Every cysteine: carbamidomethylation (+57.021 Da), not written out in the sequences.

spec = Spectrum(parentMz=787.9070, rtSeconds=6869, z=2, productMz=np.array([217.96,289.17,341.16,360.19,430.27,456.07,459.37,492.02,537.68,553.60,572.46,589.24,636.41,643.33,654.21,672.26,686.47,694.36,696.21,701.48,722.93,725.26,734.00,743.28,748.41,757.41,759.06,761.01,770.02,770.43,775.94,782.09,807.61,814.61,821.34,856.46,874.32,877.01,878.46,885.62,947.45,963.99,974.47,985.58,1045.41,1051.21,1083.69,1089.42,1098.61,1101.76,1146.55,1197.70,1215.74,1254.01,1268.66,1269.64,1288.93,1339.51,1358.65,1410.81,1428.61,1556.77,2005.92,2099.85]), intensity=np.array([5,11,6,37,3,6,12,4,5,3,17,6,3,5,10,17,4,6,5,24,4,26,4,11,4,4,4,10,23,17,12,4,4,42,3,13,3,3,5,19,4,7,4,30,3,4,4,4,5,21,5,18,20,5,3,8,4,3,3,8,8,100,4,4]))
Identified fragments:
289.17	y3
360.19	y4
459.37	y5
572.46	y6
701.48	y7
814.61	y8
885.62	y9
1101.76	y11
589.24	b6
874.32	b9
1215.74	b12
1428.61	b15
1083.69	y11-H2O
341.16	b4-H2O
456.07	b5-H2O
672.26	b7-H2O
743.28	b8-H2O
856.46	b9-H2O
985.58	b10-H2O
1098.61	b11-H2O
1197.70	b12-H2O
1268.66	b13-H2O
1410.81	b15-H2O
Plausible peptides:
  EGTADDTALELVAAAK [very strong]
Mods: none; Chemical formula: C66H111N17O27; Mass error: +10.1 ppm; Bond coverage: 10 of 15; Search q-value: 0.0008; Protein: Electron transfer flavoprotein (dnm_006980, A0A975BGC6); Position in protein: 13-28; Organism: Desulfonema magnum; Neutral mass: 1573.799 Da; Residues whose order the peaks leave open: E1-D5

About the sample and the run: The sample material stems from Desulfonema magnum str. Montpellier. The peptides result from digestion with trypsin. Measurements were performed with Bruker Daltonics amaZon series as the instrument. Expect fragment mass errors of up to 0.5 m/z.